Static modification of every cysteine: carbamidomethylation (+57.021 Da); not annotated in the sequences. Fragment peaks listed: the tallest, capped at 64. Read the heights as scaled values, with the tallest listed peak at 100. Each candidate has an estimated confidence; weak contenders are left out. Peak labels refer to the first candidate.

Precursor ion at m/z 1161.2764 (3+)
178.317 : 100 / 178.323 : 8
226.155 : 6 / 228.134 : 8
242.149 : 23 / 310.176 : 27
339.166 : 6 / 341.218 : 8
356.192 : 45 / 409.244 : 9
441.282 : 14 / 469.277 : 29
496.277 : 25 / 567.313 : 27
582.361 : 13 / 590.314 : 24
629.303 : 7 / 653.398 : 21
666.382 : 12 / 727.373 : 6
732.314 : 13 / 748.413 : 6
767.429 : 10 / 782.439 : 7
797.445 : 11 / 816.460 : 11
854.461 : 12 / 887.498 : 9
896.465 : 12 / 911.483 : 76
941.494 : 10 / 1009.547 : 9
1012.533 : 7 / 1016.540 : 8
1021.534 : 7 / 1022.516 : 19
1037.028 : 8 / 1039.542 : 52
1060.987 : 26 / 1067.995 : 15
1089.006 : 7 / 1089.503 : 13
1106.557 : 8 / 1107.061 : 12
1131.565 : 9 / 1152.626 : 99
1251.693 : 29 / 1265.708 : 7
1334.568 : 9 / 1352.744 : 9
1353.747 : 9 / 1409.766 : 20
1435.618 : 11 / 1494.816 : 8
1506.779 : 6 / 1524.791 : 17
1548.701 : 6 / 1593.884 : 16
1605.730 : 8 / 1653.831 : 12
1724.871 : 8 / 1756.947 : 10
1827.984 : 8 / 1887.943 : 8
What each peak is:
m/z 310.18: y(2)
m/z 409.24: y(3)
m/z 496.28: y(4)
m/z 567.31: y(5)
m/z 666.38: y(6)
m/z 767.43: y(7)
m/z 854.46: y(8)
m/z 911.48: y(9)
m/z 1039.54: y(10)
m/z 1152.63: y(11)
m/z 1251.69: y(12)
m/z 1352.74: y(13)
m/z 1409.77: y(14)
m/z 1524.79: y(15)
m/z 1653.83: y(16)
m/z 1724.87: y(17)
m/z 1887.94: y(18)
m/z 1506.78: y(28)++
m/z 242.15: b(2)
m/z 356.19: b(3)
m/z 469.28: b(4)
m/z 582.36: b(5)
m/z 941.49: b(8)
m/z 1265.71: b(11)
m/z 1494.82: b(13)
m/z 1593.88: b(14)
m/z 797.45: b(14)++
m/z 1756.95: b(15)
m/z 1827.98: b(16)
m/z 1022.52: y(10)-NH3
m/z 339.17: b(3)-NH3
m/z 1106.56: b(20)-H2O++
m/z 1107.06: b(20)-NH3++
m/z 441.28: a(4)
m/z 226.16: internal PK
m/z 228.13: internal NI
m/z 341.22: internal NIL
m/z 653.40: internal PKVTQV
m/z 1353.75: y(13) 13C
Proposed peptide: IQNILTEEPKVTQVYAEN[Deamidated]GTVLQGSTVASVYK isolated at M+1 (prob. 0.90)
PTMs: deamidation on N18; Molecular formula: C154H250N38O53; Theoretical neutral mass: 3479.8035 Da; Share of listed intensity explained: 68%; From protein: Serum paraoxonase/arylesterase 1 (PON1, P27169); Protein positions: 307-338; Taxon: Homo sapiens; Neutral mass: 3480.807 Da (M+1 peak); Order taken from the database: I1-Q2, T6-E8, P9-V11, T12-Q13, Y31-K32

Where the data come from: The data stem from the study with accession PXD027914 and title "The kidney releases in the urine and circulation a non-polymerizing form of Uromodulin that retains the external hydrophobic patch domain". Species: Homo sapiens. Experimental condition: method: Orbitrap Fusion Lumos, trypsin digest, EThcD. Digestion: trypsin. MS/MS fragmentation: HCD.